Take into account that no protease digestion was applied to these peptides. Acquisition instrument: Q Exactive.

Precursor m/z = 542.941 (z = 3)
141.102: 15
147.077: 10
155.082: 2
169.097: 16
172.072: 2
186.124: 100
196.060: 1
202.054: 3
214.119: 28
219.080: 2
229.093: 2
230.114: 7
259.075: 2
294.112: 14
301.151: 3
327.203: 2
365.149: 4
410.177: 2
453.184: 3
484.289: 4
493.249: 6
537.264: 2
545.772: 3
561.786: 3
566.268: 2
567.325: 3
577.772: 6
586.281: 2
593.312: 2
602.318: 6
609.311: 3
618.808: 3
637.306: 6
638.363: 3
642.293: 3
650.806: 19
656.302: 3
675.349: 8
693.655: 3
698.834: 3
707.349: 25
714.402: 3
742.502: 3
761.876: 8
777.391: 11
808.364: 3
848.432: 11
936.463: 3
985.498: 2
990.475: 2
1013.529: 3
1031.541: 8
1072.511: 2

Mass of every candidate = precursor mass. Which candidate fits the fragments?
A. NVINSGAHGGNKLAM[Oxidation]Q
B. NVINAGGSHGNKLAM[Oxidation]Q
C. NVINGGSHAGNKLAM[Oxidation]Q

C
Matched b and y ions per candidate: 8 for A, 8 for B and 12 for C.

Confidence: 0.99
Interpreted peaks: 186.124 = a2; 214.119 = b2; 707.349 = y14++; 650.806 = y13++; 294.112 = y2; 777.391 = y7; 848.432 = y8; 147.077 = y1; 675.349 = y14-CH4SO++; 230.114 = y2-CH4SO; 493.249 = y9++; 365.149 = y3; 642.293 = y13-NH3++; 698.834 = y14-NH3++; 618.808 = y13-CH4SO++; 301.151 = y3-CH4SO; 327.203 = b3; 219.080 = internal AM[Oxidation]; 1072.511 = y10; 985.498 = y9; 537.264 = parent-NH3+++; 172.072 = internal NG; 229.093 = internal NGG